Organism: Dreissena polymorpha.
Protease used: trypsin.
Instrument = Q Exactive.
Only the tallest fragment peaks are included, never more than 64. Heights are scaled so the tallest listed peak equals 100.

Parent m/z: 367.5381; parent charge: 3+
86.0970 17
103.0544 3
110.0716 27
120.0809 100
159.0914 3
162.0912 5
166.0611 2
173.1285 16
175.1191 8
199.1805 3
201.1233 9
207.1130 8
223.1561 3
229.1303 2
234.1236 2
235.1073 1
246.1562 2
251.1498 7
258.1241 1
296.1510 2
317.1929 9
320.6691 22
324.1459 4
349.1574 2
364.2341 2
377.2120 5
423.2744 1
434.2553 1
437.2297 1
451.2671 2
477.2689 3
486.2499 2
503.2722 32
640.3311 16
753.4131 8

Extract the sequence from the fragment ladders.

The precursor at m/z 367.5381 with charge 3+ has a neutral mass of 1099.592 Da.

y series, C-terminal residue first, counted from water plus a proton (19.018):
y1 175.1191: +156.1013 = R
y2 246.1562: +71.0371 = A
y3 317.1929: +71.0367 = A
y4 503.2722: +186.0793 = W
y5 640.3311: +137.0589 = H
y6 753.4131: +113.0820 = L/I
The last y ion falls 347.19 short of MH+, which corresponds to an unresolved gap

Result: <gap 347.19>LHWAAR, incomplete where a mass is shown. I and L are not distinguished.

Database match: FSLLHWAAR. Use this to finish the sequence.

347.19: FSL, 347.185 by calculation
Calculated mass 1099.593 Da; observed 1099.592 Da.

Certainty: confident, 99%
Assignments: L/I immonium (86.0970), H immonium (110.0716), F immonium (120.0809), W immonium (159.0914), int SL-CO (173.1285), y1 (175.1191), int SL (201.1233), a2 (207.1130), int LH-CO (223.1561), y2-NH3 (229.1303), b2 (235.1073), y2 (246.1562), int LH (251.1498), int WA (258.1241), int HW-CO (296.1510), y3 (317.1929), y5++ (320.6691), int HW (324.1459), int LLH (364.2341), y6++ (377.2120), int LHW (437.2297), int SLLH (451.2671), y8++ (477.2689), y4-NH3 (486.2499), y4 (503.2722), y5 (640.3311), y6 (753.4131)